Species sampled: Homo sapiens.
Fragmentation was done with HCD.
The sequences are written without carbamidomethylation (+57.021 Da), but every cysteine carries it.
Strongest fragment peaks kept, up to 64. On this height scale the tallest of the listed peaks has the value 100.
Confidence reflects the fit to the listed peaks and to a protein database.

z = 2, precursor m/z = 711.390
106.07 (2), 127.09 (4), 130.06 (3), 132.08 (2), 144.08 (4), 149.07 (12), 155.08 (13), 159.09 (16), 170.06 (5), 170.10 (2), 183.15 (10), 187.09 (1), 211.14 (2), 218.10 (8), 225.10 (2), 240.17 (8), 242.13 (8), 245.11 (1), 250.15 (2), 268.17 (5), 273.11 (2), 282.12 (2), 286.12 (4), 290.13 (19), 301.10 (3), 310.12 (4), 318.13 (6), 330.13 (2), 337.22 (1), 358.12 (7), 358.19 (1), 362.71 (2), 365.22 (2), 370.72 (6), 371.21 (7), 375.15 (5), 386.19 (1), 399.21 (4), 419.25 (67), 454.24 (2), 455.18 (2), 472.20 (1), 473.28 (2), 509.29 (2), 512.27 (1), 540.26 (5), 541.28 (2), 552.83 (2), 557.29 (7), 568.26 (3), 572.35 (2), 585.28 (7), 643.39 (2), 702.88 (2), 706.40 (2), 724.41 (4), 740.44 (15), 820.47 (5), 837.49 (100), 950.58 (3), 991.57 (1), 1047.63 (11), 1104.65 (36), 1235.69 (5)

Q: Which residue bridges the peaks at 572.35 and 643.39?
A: Between the peaks lies a gap of 71.04, matching alanine (A), for which the residue mass is 71.04.

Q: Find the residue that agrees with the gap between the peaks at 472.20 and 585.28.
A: Difference 113.08, in line with leucine or isoleucine (L/I) (residue mass 113.08).

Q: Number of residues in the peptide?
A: It contains 13 residues.

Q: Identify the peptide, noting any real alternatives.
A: WMGPIPPAVNARL
Confidence: secure, 99%
Alternatives: -

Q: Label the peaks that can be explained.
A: y(4) = 473.28, y(5) = 572.35, y(6) = 643.39, y(7) = 740.44, y(7) 2+ = 370.72, y(8) = 837.49, y(8) 2+ = 419.25, y(9) = 950.58, y(10) = 1047.63, y(11) = 1104.65, y(11) 2+ = 552.83, y(12) = 1235.69, b(2) = 318.13, b(3) = 375.15, b(4) = 472.20, b(5) = 585.28, y(8)-NH3 = 820.47, a(2) = 290.13, a(5) = 557.29, precursor-NH3 2+ = 702.88, int(GP-CO) = 127.09, int(GP) = 155.08, int(PI-CO) = 183.15, int(PI) = 211.14, int(GPI) = 268.17, int(MGP) = 286.12, int(GPIP) = 365.22, int(MGPI) = 399.21, imm(W) = 159.09